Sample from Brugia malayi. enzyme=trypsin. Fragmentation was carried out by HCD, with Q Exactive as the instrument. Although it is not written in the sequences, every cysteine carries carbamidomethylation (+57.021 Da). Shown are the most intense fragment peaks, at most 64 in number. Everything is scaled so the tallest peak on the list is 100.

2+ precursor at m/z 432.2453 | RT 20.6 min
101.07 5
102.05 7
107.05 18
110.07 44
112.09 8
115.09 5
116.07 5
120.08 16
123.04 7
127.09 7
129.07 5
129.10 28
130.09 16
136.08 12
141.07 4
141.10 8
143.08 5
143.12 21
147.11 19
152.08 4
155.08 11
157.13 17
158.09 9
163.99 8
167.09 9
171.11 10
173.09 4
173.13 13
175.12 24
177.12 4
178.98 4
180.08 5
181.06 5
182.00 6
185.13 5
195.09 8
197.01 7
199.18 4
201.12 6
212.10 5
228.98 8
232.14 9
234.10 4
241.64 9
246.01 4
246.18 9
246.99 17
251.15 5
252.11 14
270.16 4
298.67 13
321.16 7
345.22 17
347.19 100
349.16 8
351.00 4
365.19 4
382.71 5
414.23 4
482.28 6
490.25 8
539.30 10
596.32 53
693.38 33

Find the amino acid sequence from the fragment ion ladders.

The precursor at m/z 432.2453 with charge 2+ has a neutral mass of 862.476 Da.

y series, read from the C-terminus, starting from water plus a proton (19.018):
y1 175.12: +156.10 = R
y2 232.14: +57.02 = G
y3 345.22: +113.08 = L/I
y4 482.28: +137.06 = H
y5 539.30: +57.02 = G
y6 596.32: +57.02 = G
y7 693.38: +97.06 = P
Going from the last y ion to the whole peptide (MH+): 170.10 = a gap, perhaps A + V, or G + L/I

These singly charged ions give only part of the sequence: [170.10 Da]PGGHLGR. Each L may be isoleucine.

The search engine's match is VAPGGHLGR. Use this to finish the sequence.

VA accounts for the 170.10 gap (calc. 170.106).
Calculated mass 862.477 Da; observed 862.476 Da.

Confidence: 99%
Labelled peaks: 110.07: Imm-H, 112.09: Imm-R-NH3, 127.09: internal PG-CO, 143.12: a2, 155.08: internal PG, 158.09: y1-NH3, 167.09: internal GH-CO, 171.11: b2, 175.12: y1, 195.09: internal GH, 212.10: internal PGG, 232.14: y2, 241.64: y4²⁺, 251.15: internal HL, 252.11: internal GGH, 270.16: y5²⁺, 298.67: y6²⁺, 345.22: y3, 347.19: y7²⁺, 349.16: internal PGGH, 365.19: internal GGHL, 382.71: y8²⁺, 482.28: y4, 539.30: y5, 596.32: y6, 693.38: y7